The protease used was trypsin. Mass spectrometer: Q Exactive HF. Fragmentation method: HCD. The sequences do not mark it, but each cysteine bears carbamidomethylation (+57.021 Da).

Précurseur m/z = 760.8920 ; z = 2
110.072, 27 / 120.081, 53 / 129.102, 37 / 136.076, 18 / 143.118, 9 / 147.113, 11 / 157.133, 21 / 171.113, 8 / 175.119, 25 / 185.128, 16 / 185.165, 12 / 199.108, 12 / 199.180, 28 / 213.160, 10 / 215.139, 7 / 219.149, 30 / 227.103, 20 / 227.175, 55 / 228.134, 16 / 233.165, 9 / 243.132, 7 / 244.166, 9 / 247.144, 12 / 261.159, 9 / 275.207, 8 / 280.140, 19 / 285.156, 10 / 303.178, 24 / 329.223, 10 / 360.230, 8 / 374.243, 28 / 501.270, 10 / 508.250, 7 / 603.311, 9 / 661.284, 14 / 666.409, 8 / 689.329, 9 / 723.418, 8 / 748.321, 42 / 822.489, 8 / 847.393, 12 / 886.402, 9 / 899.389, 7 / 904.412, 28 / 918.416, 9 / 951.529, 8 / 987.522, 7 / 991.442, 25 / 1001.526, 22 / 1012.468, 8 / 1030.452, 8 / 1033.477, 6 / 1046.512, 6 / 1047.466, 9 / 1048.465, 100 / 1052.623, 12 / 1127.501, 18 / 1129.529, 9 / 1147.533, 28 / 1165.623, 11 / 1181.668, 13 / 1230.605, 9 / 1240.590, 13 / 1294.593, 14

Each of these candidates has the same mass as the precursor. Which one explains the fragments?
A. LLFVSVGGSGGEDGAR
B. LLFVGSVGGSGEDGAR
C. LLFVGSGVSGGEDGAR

C: LLFVGSGVSGGEDGAR. b and y ions with a match: 9 for A, 10 for B and 12 for C.

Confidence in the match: secure, 99%
Peaks accounted for: 120.081 is immonium F; 175.119 is y1; 199.180 is a2; 219.149 is int FV-CO; 227.175 is b2; 233.165 is int LF-CO; 247.144 is int FV; 261.159 is int LF; 303.178 is y3; 360.230 is int LFV; 374.243 is b3; 661.284 is y7; 748.321 is y8; 847.393 is y9; 886.402 is y10-H2O; 904.412 is y10; 991.442 is y11; 1030.452 is y12-H2O; 1048.465 is y12; 1129.529 is y13-H2O; 1147.533 is y13; 1294.593 is y14